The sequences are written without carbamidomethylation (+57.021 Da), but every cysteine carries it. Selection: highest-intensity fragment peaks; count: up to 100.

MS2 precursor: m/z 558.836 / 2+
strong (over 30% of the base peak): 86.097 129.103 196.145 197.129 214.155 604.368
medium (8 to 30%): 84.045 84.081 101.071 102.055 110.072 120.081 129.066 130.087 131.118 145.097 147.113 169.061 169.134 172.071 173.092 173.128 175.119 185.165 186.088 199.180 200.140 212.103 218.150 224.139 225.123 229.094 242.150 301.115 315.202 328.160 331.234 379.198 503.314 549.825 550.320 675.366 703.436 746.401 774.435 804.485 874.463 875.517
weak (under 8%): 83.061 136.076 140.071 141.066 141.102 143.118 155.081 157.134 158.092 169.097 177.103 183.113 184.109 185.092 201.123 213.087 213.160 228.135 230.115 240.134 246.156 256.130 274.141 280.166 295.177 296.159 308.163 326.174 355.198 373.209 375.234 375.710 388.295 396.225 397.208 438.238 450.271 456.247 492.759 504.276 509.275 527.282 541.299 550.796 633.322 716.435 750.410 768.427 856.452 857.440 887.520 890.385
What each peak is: 84.045 Imm-Q-NH3 | 84.081 Imm-K-NH3 | 86.097 Imm-L/I | 101.071 a1+ | 129.103 y1-H2O+ | 130.087 y1-NH3+ | 147.113 y1+ | 200.140 y2-H2O+ | 201.123 y2-NH3+ | 214.155 a2+ | 218.150 y2+ | 224.139 b2-H2O+ | 225.123 b2-NH3+ | 242.150 b2+ | 256.130 internal-TTA-H2O | 274.141 internal-TTA | 295.177 b3-H2O+ | 296.159 b3-NH3+ | 331.234 y3+ | 373.209 internal-ATVT | 396.225 b4-H2O+ | 397.208 b4-NH3+ | 503.314 y5+ | 549.825 precursor-H2O++ | 550.320 precursor-NH3++ | 604.368 y6+ | 703.436 y7+ | 768.427 b8-H2O+ | 804.485 y8+ | 875.517 y9+
Candidate sequences: {"QIATVTTAIAK": 0.99}
Mods: none; Elemental formula: C49H89N13O16; Intensity explained: 48%; Cleavages seen: 8 of 10; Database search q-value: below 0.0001; Precursor neutral mass: 1115.657 Da

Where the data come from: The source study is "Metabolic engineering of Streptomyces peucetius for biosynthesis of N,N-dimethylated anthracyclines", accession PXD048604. Taxon: Streptomyces peucetius subsp. caesius. Peptides were produced with trypsin as the protease. Precursors were fragmented using HCD; instrument: Q Exactive HF.